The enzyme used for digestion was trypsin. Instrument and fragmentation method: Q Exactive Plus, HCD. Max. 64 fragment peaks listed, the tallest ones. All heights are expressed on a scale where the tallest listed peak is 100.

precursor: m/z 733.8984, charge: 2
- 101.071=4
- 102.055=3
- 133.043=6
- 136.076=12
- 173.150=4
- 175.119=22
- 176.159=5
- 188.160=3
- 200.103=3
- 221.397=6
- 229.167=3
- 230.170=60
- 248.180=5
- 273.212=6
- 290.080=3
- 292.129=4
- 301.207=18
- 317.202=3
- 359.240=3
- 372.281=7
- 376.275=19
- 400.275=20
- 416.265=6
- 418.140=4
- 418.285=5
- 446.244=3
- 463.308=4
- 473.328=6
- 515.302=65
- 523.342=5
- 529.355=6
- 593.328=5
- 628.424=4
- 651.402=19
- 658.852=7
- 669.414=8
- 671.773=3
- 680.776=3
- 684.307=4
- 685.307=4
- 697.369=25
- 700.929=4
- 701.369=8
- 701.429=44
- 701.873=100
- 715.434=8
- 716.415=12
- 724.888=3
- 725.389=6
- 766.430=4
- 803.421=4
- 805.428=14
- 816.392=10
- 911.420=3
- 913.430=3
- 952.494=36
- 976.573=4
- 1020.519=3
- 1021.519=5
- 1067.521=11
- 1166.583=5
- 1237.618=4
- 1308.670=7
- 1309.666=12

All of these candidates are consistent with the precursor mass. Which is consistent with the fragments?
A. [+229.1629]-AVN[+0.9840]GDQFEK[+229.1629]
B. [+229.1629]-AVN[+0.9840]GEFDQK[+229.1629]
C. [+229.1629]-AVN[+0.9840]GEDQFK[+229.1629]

Candidate C, [+229.1629]-AVN[+0.9840]GEDQFK[+229.1629]. Tally of matched b and y ions: 7 for A, 9 for B and 12 for C.

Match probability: 0.99
Fragment assignments: 101.071 is imm Q | 102.055 is imm E | 230.170 is tag ion | 273.212 is a1+ | 301.207 is b1+ | 372.281 is a2+ | 376.275 is y1+ | 400.275 is b2+ | 515.302 is b3+ | 523.342 is y2+ | 651.402 is y3+ | 701.369 is b5+ | 724.888 is precursor-H2O++ | 725.389 is precursor-NH3++ | 766.430 is y4+ | 816.392 is b6+ | 952.494 is y6+ | 1067.521 is y7+ | 1166.583 is y8+